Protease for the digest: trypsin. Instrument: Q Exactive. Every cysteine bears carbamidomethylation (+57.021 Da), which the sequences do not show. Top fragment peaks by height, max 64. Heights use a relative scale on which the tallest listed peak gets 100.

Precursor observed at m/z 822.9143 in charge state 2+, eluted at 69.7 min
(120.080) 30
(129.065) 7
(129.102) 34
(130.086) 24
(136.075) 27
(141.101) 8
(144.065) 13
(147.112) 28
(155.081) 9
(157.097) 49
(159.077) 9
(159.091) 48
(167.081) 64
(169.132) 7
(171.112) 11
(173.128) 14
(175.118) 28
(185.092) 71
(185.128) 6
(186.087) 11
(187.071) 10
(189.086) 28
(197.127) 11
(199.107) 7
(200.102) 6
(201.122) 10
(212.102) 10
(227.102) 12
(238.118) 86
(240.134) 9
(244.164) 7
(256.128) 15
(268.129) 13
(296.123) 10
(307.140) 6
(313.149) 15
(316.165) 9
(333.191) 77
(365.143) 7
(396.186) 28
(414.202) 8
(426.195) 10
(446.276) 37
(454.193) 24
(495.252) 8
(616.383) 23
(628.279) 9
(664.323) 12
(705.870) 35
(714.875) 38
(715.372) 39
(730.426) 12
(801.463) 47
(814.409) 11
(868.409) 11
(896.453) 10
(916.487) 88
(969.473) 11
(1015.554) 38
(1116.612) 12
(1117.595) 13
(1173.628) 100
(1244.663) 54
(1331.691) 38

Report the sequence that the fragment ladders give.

Precursor m/z = 822.9143, charge = 2+, neutral mass = 1643.814 Da.

y ladder from the C-terminus, baseline water + proton = 19.018:
y1 147.112: +128.094 = K
y2 333.191: +186.079 = W
y3 446.276: +113.085 = L/I
y5 616.383: +170.107 = possibly A + V, or G + L/I
y6 730.426: +114.043 = N
y7 801.463: +71.037 = A
y8 916.487: +115.024 = D
y9 1015.554: +99.067 = V
y10 1116.612: +101.058 = T
y11 1173.628: +57.016 = G
y12 1244.663: +71.035 = A
y13 1331.691: +87.028 = S
Remaining mass between the last y ion and MH+: 313.13 = residues left unassigned

So far the sequence reads <313.13>SAGTVDAN<170.107>LWK, with masses in place of the unread parts. L = Leu or Ile.

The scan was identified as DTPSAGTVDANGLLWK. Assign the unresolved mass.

313.13 = DTP (calculated 313.127)
170.107 = GL (calculated 170.106)
Total: 1643.816 Da calculated, 1643.814 Da from the precursor.

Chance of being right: 0.99
Fragment matches: int(AG) (129.065), y1-H2O (129.102), y1-NH3 (130.086), y1 (147.112), int(PS-CO) (157.097), int(SA) (159.077), Imm-W (159.091), int(PS-H2O) (167.081), int(GL) (171.112), int(TV-CO) (173.128), int(PS) (185.092), int(AN) (186.087), int(DA) (187.071), a2 (189.086), int(TP) (199.107), int(TV) (201.122), int(PSA-H2O) (238.118), int(PSA) (256.128), b3-H2O (296.123), int(PSAG) (313.149), y2-NH3 (316.165), y2 (333.191), y3 (446.276), b5-H2O (454.193), y5 (616.383), y14-H2O^2 (705.870), y14^2 (714.875), y14^2 13C (715.372), y6 (730.426), y7 (801.463), prec-NH3^2 (814.409), y8 (916.487), y9 (1015.554), y10 (1116.612), y11 (1173.628), y12 (1244.663), y13 (1331.691)